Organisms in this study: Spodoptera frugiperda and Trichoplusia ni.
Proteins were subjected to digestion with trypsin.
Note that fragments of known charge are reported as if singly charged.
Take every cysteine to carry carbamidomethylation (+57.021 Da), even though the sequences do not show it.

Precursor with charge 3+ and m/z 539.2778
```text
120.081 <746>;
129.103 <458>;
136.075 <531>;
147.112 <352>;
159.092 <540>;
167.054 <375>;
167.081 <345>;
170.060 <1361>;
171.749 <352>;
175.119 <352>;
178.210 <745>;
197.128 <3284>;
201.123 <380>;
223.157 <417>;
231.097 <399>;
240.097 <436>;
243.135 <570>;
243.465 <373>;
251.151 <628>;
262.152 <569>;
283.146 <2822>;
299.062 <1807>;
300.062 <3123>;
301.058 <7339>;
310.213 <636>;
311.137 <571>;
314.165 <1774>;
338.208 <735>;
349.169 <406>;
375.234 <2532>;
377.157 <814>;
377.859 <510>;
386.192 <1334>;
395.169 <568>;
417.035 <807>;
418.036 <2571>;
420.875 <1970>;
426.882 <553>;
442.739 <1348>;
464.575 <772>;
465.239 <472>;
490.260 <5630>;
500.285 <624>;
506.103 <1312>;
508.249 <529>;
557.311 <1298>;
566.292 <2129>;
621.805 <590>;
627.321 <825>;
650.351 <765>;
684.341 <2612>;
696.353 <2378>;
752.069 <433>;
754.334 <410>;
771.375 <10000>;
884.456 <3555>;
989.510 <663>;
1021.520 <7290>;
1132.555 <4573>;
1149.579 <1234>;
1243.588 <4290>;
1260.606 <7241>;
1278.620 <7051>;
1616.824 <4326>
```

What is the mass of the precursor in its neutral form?
1614.812 Da = 3 × (m/z − 1.00728).

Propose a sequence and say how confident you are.
(pyro)-QLIEQHLSGHDLSR
Certainty: 0.99

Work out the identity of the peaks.
175.119	y1+
197.128	a2+
201.123	internal-LS
223.157	internal-HL-CO
243.135	internal-IE
251.151	internal-HL
262.152	y2+
310.213	a3+
314.165	y5++
338.208	b3+
375.234	y3+
377.157	internal-EQH-H2O
386.192	y7++
395.169	internal-EQH
442.739	y8++
464.575	y12+++
490.260	y4+
508.249	internal-IEQH
566.292	y10-H2O++
627.321	y5+
684.341	y6+
696.353	y12++
771.375	y7+
884.456	y8+
989.510	b9+
1021.520	y9+
1132.555	y10-NH3+
1149.579	y10+
1260.606	y11-H2O+
1278.620	y11+